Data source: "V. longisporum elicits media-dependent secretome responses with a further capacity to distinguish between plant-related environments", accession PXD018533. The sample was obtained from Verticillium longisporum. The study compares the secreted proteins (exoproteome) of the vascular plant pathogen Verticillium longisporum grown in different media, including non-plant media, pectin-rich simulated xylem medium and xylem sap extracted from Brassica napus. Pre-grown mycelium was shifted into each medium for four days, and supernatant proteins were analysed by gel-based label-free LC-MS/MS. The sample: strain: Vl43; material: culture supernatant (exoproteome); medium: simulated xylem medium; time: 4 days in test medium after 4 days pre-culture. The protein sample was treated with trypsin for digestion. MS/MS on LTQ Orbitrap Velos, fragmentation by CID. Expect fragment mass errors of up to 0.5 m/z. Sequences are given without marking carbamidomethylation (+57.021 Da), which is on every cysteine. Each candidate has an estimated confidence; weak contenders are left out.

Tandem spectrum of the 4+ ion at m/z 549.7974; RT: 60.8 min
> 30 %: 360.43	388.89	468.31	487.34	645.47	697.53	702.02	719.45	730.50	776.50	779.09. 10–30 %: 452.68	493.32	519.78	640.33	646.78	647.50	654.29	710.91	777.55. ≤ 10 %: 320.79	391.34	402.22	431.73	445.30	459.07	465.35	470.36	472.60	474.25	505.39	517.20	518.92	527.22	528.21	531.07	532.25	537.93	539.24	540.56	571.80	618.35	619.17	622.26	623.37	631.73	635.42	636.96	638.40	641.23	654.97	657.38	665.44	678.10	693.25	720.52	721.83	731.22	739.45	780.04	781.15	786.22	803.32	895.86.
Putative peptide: LANDLLYTGAQFLGPYALQK
Posterior probability: 0.99
Molecular formula: C103H158N24O29
Precursor mass error: -1.0 ppm
Matched intensity: 64%
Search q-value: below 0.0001
Residues the ladder does not order: L1-L5, A10-F12, P15-K20
Peak identities:
360.43 → y6^2
388.89 → y7^2
452.68 → b8^2
527.22 → b5
618.35 → y11^2
640.33 → b6
641.23 → b6 13C
645.47 → b12-18^2
646.78 → y12^2
654.29 → b12^2
697.53 → y13^2
702.02 → b13-18^2
710.91 → b13^2
719.45 → y6
720.52 → y6 13C
730.50 → b14-18^2
776.50 → y7
777.55 → y7 13C
779.09 → y14^2
803.32 → b7